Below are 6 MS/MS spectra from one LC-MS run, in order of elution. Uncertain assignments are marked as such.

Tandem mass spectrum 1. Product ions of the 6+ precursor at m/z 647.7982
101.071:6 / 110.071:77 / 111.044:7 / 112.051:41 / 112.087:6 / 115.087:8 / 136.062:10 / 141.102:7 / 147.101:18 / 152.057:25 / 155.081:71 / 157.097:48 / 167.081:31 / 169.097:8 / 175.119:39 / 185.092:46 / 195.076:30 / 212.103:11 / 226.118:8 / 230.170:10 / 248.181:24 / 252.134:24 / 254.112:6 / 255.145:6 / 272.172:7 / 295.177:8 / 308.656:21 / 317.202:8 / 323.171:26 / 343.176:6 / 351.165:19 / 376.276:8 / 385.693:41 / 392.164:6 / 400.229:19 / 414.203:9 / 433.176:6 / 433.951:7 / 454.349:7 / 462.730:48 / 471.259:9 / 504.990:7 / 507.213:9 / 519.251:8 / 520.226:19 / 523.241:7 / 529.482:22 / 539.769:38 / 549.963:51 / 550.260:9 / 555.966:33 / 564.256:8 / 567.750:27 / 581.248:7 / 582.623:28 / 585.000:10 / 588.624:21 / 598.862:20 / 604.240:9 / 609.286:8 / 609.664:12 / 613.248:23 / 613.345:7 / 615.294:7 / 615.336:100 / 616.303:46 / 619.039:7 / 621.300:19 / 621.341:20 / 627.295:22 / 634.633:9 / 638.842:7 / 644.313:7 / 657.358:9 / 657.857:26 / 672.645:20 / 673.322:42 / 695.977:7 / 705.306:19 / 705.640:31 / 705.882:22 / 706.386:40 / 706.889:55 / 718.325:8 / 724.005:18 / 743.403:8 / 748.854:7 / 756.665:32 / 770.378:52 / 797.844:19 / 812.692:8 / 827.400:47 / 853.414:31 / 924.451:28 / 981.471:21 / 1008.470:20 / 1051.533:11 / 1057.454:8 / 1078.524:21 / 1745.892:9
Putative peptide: (+229.16)-RDS(+79.97)DM(+15.99)ASHIQQPGGHGNPGPAPSPSPGPGPGPGASER 80% or (+229.16)-RDSDM(+15.99)AS(+79.97)HIQQPGGHGNPGPAPSPSPGPGPGPGASER 5%
Localization is not certain.
Measured neutral mass: 3880.746 Da
Fragment ions (first sequence):
| m/z | ion |
|---|---|
| 101.07 | Q immonium |
| 110.07 | H immonium |
| 112.09 | R-NH3 immonium |
| 175.12 | y1 |
| 212.10 | int(PGG) |
| 226.12 | int(GPA) |
| 230.17 | cleaved tag |
| 252.13 | int(PGP) |
| 308.66 | y6++ |
| 323.17 | int(PGPA) |
| 343.18 | b4-H3PO4++ |
| 385.69 | y8++ |
| 392.16 | b4++ |
| 414.20 | y9++ |
| 462.73 | y10++ |
| 519.25 | y5 |
| 520.23 | int(PGGHGN) |
| 539.77 | y12++ |
| 564.26 | b8-H3PO4++ |
| 604.24 | b8-H2O++ |
| 613.25 | b8++ |
| 616.30 | y6 |
| 673.32 | y7 |
| 705.31 | b17+++ |
| 705.64 | b17+++ M+1 |
| 748.85 | b11-H3PO4++ |
| 756.67 | b19+++ |
| 770.38 | y8 |
| 797.84 | b11++ |
| 812.69 | b21+++ |
| 827.40 | y9 |
| 924.45 | y10 |
| 981.47 | y11 |
| 1008.47 | b17-H3PO4++ |
| 1057.45 | b17++ |
| 1078.52 | y12 |

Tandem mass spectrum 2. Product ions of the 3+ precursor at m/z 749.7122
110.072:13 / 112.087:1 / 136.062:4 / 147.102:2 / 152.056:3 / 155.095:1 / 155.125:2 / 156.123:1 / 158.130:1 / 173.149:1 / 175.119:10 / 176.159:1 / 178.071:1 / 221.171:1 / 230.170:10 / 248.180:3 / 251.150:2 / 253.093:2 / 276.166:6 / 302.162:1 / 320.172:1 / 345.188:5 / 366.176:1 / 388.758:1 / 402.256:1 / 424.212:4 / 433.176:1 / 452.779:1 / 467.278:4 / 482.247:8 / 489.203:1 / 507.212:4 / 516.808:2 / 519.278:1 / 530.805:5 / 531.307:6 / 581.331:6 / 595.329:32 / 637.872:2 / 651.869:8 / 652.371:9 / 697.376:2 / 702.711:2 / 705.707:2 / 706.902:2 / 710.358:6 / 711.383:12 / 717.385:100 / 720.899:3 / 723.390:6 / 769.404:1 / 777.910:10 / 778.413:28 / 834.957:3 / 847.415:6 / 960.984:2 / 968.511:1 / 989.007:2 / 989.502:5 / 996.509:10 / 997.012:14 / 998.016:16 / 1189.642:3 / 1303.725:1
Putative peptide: (+229.16)-SK(+229.16)EEQELHDIHS(+79.97)TR 95%
Cleavages seen: 7 of 13
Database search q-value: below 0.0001
Measured neutral mass: 2246.115 Da
Fragment ions:
| m/z | ion |
|---|---|
| 110.07 | H immonium |
| 112.09 | R-NH3 immonium |
| 175.12 | y1 |
| 230.17 | cleaved tag |
| 276.17 | y2 |
| 345.19 | y3-H3PO4 |
| 366.18 | int(LHD) |
| 402.26 | b3++ |
| 424.21 | y7-H3PO4++ |
| 482.25 | y4-H3PO4 |
| 530.81 | b5++ |
| 531.31 | b5++ M+1 |
| 595.33 | b6++ |
| 651.87 | b7++ |
| 652.37 | b7++ M+1 |
| 710.36 | y6-H3PO4 |
| 769.40 | b9-NH3++ |
| 777.91 | b9++ |
| 847.42 | y7-H3PO4 |
| 1189.64 | b6 |

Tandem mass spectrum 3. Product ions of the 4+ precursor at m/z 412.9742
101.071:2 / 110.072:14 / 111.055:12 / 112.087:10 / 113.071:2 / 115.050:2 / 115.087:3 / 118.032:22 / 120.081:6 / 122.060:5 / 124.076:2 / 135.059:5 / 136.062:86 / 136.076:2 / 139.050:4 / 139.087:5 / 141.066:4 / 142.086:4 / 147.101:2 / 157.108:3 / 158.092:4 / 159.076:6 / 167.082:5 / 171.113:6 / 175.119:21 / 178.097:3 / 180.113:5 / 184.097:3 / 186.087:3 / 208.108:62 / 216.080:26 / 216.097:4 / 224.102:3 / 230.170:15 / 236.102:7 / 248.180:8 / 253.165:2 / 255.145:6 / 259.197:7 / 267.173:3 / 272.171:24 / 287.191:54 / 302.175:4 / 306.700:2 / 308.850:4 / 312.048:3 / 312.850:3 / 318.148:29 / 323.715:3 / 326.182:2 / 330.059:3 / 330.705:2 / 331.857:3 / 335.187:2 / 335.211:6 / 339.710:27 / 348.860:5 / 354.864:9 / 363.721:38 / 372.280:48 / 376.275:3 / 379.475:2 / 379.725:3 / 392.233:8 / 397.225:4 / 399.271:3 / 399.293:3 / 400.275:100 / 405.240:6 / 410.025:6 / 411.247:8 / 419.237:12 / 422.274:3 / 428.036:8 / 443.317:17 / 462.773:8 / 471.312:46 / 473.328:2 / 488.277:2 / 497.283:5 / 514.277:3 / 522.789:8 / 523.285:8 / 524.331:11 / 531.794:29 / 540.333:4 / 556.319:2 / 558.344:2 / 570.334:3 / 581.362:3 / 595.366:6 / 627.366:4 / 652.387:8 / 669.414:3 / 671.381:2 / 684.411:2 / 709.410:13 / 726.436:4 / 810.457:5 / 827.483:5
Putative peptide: (+229.16)-GLASS(+79.97)PTGGALRPR 98%
Cleavages seen: 11 of 13
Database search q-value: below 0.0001
Measured neutral mass: 1647.868 Da
Fragment ions:
| m/z | ion |
|---|---|
| 112.09 | R-NH3 immonium |
| 115.05 | int(GG) |
| 141.07 | int(AS-H2O) |
| 157.11 | y1-H2O |
| 158.09 | y1-NH3 |
| 159.08 | int(AS) |
| 175.12 | y1 |
| 186.09 | int(GGA) |
| 216.10 | int(TGG) |
| 230.17 | cleaved tag |
| 255.15 | y2-NH3 |
| 259.20 | a1 |
| 272.17 | y2 |
| 287.19 | b1 |
| 306.70 | y5++ |
| 308.85 | y9+++ |
| 335.21 | y6++ |
| 363.72 | y7++ |
| 372.28 | a2 |
| 400.28 | b2 |
| 405.24 | y8-H2O++ |
| 411.25 | y3-NH3 |
| 443.32 | a3 |
| 462.77 | y9++ |
| 471.31 | b3 |
| 497.28 | y10-H3PO4++ |
| 524.33 | y4-NH3 |
| 540.33 | b4-H2O |
| 558.34 | b4 |
| 595.37 | y5-NH3 |
| 627.37 | b5-H3PO4 |
| 652.39 | y6-NH3 |
| 669.41 | y6 |
| 709.41 | y7-NH3 |
| 726.44 | y7 |
| 810.46 | y8-NH3 |
| 827.48 | y8 |

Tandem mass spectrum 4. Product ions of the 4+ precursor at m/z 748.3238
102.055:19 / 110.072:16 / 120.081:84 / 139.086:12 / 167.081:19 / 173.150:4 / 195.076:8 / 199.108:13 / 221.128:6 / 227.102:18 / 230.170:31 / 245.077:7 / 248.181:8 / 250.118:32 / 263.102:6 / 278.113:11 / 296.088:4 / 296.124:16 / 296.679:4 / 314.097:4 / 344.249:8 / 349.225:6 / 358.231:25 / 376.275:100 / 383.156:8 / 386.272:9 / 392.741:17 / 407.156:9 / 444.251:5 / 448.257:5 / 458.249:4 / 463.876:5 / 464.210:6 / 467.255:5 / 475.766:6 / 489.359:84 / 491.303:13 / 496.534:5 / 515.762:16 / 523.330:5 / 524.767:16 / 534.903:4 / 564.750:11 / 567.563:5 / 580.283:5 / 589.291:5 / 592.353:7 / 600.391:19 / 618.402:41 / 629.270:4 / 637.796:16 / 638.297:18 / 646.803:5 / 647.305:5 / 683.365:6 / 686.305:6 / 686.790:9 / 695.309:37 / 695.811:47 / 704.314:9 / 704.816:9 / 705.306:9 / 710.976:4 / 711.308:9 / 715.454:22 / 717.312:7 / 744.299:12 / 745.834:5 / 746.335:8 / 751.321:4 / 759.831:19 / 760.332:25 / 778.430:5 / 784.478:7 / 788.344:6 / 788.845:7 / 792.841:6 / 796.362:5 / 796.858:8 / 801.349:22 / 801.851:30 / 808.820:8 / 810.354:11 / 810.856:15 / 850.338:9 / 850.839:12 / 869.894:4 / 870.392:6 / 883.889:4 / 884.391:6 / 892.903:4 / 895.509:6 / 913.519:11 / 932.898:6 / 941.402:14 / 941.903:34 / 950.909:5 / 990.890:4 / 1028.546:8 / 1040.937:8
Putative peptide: (+229.16)-RHS(+79.97)WHDEDDETFDES(+79.97)PELK(+229.16) 99%
Cleavages seen: 11 of 18
Measured neutral mass: 2989.266 Da
Fragment ions:
| m/z | ion |
|---|---|
| 102.06 | E immonium |
| 110.07 | H immonium |
| 120.08 | F immonium |
| 199.11 | int(PE-CO) |
| 227.10 | int(PE) |
| 230.17 | cleaved tag |
| 245.08 | int(DE) |
| 263.10 | int(FD) |
| 296.68 | b3-H3PO4++ |
| 349.23 | y4-H2O++ |
| 358.23 | y4++ |
| 376.28 | y1 |
| 386.27 | b1 |
| 392.74 | y5-H3PO4++ |
| 458.25 | b5-H3PO4++ |
| 489.36 | y2 |
| 496.53 | b9+++ |
| 515.76 | b6-H3PO4++ |
| 523.33 | b2 |
| 564.75 | b6++ |
| 580.28 | b7-H3PO4++ |
| 592.35 | b3-H3PO4 |
| 600.39 | y3-H2O |
| 618.40 | y3 |
| 629.27 | b7++ |
| 637.80 | b8-H3PO4++ |
| 638.30 | b8-H3PO4++ M+1 |
| 686.79 | b8++ |
| 695.31 | b9-H3PO4++ |
| 695.81 | b9-H3PO4++ M+1 |
| 715.45 | y4 |
| 744.30 | b9++ |
| 759.83 | b10-H3PO4++ |
| 760.33 | b10-H3PO4++ M+1 |
| 778.43 | b4-H3PO4 |
| 784.48 | y5-H3PO4 |
| 801.35 | y11-NH3++ |
| 801.85 | y11-NH3++ M+1 |
| 808.82 | b10++ |
| 810.35 | b11-H3PO4++ |
| 810.86 | b11-H3PO4++ M+1 |
| 850.34 | b11-H2O++ |
| 850.84 | b11-H2O++ M+1 |
| 883.89 | b12-H3PO4++ |
| 884.39 | b12-H3PO4++ M+1 |
| 913.52 | y6-H3PO4 |
| 941.40 | b13-H3PO4++ |
| 1028.55 | y7-H3PO4 |

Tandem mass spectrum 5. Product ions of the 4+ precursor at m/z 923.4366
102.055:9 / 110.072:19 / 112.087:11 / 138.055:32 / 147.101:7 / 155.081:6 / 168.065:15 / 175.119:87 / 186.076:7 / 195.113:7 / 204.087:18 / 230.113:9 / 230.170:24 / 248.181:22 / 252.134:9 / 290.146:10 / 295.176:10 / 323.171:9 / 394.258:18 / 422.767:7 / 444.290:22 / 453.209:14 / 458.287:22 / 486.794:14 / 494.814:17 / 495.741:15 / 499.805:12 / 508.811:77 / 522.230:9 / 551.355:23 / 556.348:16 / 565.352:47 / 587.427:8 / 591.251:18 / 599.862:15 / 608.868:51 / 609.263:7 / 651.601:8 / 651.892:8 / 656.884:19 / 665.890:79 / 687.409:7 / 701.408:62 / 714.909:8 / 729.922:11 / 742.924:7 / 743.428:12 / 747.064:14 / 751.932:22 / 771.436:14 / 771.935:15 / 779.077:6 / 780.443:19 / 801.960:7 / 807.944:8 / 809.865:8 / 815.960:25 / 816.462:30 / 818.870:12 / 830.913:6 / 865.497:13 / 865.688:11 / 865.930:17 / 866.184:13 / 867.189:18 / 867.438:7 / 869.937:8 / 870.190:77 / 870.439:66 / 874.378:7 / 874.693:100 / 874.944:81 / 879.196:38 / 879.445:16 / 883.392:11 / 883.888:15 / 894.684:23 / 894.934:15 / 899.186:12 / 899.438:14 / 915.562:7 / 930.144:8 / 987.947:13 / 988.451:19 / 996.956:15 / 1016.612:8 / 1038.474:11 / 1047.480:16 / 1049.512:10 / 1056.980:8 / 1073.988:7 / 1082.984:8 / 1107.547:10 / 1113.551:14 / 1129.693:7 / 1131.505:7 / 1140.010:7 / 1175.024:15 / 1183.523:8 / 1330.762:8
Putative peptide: (+229.16)-K(+229.16)AEGATLSNATGAVESTSQAGDRGS(+79.97)VSS(+79.97)YDR 40% or (+229.16)-K(+229.16)AEGATLSNATGAVESTS(+79.97)QAGDRGSVSS(+79.97)YDR 15% or (+229.16)-K(+229.16)AEGATLSNATGAVES(+79.97)TSQAGDRGSVSS(+79.97)YDR 15% or (+229.16)-K(+229.16)AEGATLSNATGAVEST(+79.97)SQAGDRGSVSS(+79.97)YDR 5%
Localization is not certain.
Measured neutral mass: 3689.717 Da
Fragment ions (first sequence):
| m/z | ion |
|---|---|
| 102.06 | E immonium |
| 112.09 | R-NH3 immonium |
| 175.12 | y1 |
| 230.11 | int(GAT) |
| 230.17 | cleaved tag |
| 290.15 | y2 |
| 394.26 | b3++ |
| 422.77 | b4++ |
| 453.21 | y3 |
| 458.29 | b5++ |
| 499.81 | b6-H2O++ |
| 508.81 | b6++ |
| 522.23 | y4-H3PO4 |
| 556.35 | b7-H2O++ |
| 565.35 | b7++ |
| 587.43 | b1 |
| 599.86 | b8-H2O++ |
| 608.87 | b8++ |
| 609.26 | y5-H3PO4 |
| 656.88 | b9-H2O++ |
| 665.89 | b9++ |
| 701.41 | b10++ |
| 742.92 | b11-H2O++ |
| 743.43 | b11-H2O++ M+1 |
| 751.93 | b11++ |
| 771.44 | b12-H2O++ |
| 771.94 | b12-NH3++ |
| 780.44 | b12++ |
| 815.96 | b13++ |
| 816.46 | b13++ M+1 |
| 865.50 | b14++ |
| 915.56 | b5 |
| 1016.61 | b6 |
| 1129.69 | b7 |
| 1330.76 | b9 |

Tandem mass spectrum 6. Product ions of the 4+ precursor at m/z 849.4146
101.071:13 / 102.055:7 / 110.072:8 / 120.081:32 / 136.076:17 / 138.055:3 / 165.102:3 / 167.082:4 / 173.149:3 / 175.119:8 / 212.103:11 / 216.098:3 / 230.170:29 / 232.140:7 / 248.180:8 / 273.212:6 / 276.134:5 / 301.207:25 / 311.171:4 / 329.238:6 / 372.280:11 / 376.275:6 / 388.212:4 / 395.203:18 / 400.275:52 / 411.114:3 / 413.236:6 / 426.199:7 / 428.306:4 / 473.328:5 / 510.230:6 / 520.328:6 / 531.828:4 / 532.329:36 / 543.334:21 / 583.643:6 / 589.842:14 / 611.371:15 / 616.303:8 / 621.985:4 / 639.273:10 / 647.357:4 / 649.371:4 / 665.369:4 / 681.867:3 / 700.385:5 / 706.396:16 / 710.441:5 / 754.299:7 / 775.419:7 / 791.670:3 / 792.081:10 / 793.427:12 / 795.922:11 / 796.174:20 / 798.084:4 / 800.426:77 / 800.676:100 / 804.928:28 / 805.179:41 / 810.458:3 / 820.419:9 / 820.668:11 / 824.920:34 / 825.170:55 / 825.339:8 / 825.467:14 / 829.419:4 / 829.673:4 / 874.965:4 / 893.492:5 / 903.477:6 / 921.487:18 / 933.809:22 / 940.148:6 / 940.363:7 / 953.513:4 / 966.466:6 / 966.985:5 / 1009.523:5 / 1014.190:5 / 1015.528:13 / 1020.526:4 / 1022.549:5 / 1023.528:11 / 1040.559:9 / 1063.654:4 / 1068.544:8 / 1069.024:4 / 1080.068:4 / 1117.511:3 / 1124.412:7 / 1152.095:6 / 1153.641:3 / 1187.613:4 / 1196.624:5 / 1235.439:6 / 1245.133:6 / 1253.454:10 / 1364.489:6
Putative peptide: (+229.16)-AVPNVDAGSIIS(+79.97)DTERS(+79.97)DDGK(+229.16)ESGK(+229.16) 85% or (+229.16)-AVPNVDAGSIIS(+79.97)DT(+79.97)ERSDDGK(+229.16)ESGK(+229.16) 10% or (+229.16)-AVPNVDAGSIISDT(+79.97)ERS(+79.97)DDGK(+229.16)ESGK(+229.16) 5%
Localization is not certain.
Cleavages seen: 14 of 24
Measured neutral mass: 3393.629 Da
Fragment ions (first sequence):
| m/z | ion |
|---|---|
| 102.06 | E immonium |
| 216.10 | int(AGS) |
| 230.17 | cleaved tag |
| 273.21 | a1 |
| 301.21 | b1 |
| 311.17 | int(VPN) |
| 372.28 | a2 |
| 376.28 | y1 |
| 400.28 | b2 |
| 426.20 | int(PNVD) |
| 520.33 | y3 |
| 532.33 | y6++ |
| 589.84 | y7++ |
| 611.37 | b4 |
| 616.30 | y12+++ |
| 647.36 | y8++ |
| 649.37 | y4 |
| 681.87 | y9-H3PO4++ |
| 710.44 | b5 |
| 824.92 | precursor-H3PO4++++ |
| 825.17 | precursor-H3PO4++++ M+1 |
| 825.47 | b6 |
| 874.97 | y12-H3PO4++ |
| 1022.55 | b9-H2O |
| 1023.53 | b9-NH3 |
| 1040.56 | b9 |
| 1063.65 | y6 |
| 1117.51 | b19-H3PO4++ |
| 1153.64 | b10 |

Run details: Sample source (organism): Mus musculus. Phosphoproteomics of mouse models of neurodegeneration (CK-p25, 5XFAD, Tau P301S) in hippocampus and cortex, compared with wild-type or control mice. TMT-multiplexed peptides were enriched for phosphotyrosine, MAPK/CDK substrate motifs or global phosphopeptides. Conditions of this sample: method: TMT labelled, phosphopeptide enrichment, LC-MS/MS. Peptides were produced with trypsin as the protease. These are HCD spectra.